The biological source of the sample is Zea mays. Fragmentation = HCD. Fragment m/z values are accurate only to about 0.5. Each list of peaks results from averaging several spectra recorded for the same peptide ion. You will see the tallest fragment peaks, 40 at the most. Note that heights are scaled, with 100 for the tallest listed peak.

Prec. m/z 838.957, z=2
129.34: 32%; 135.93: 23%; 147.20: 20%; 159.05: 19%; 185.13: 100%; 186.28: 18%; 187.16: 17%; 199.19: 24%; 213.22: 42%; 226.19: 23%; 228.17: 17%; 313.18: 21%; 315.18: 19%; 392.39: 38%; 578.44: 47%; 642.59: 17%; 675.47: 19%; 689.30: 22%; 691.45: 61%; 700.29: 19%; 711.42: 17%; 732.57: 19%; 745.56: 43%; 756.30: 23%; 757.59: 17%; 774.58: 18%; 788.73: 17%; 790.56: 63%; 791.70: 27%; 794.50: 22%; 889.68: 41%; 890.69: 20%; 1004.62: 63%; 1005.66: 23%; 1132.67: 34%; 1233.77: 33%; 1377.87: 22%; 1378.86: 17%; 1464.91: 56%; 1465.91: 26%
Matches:
1. VISGSTQDVVLSVSSAK, very high
PTMs: none | Molecular formula: C71H125N19O27 | Cleavages seen: 11 of 16
Ions assigned:
ion	m/z
y1	147.20
a2	185.13
b2	213.22
y4	392.39
y6	578.44
y7	691.45
y8	790.56
y8 isotope	791.70
y9	889.68
y9 isotope	890.69
y10	1004.62
y10 isotope	1005.66
y11	1132.67
y12	1233.77
y14	1377.87
y14 isotope	1378.86
y15	1464.91
y15 isotope	1465.91